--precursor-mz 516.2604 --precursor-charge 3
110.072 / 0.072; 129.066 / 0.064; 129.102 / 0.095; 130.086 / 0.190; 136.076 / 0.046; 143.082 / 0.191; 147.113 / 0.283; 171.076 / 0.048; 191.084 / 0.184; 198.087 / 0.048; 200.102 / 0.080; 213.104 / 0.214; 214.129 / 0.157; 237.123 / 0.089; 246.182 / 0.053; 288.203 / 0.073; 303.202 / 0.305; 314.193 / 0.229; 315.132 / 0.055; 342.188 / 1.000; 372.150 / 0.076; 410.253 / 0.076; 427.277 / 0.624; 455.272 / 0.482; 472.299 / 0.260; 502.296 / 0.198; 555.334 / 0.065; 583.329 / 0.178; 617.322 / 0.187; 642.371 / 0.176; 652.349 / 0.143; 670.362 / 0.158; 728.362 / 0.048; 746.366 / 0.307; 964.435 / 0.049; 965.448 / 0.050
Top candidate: RGQIQSMEDAQGVK 0.99
Molecular formula: C62H107N21O23S
Calculated mass: 1545.7569 Da
Mass error: +1.6 ppm
Bonds covered: 11 of 13
Measured neutral mass: 1545.759 Da
Ions assigned: 342.188 is b3; 427.277 is a4; 455.272 is b4; 746.366 is y7; 303.202 is y3; 147.113 is y1; 314.193 is a3; 502.296 is y5; 130.086 is y1-NH3; 617.322 is y6; 583.329 is b5; 642.371 is a6; 670.362 is b6; 214.129 is b2; 652.349 is b6-H2O; 129.102 is y1-H2O; 200.102 is AQ internal; 372.150 is DAQG internal; 555.334 is a5; 246.182 is y2; 964.435 is y9; 728.362 is y7-H2O

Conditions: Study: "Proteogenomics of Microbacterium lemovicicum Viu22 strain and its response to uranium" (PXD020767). Source species: Microbacterium sp. LEw-1055. The sample: strain: Viu22. Proteolytic enzyme: trypsin. These spectra were measured on Q Exactive HF.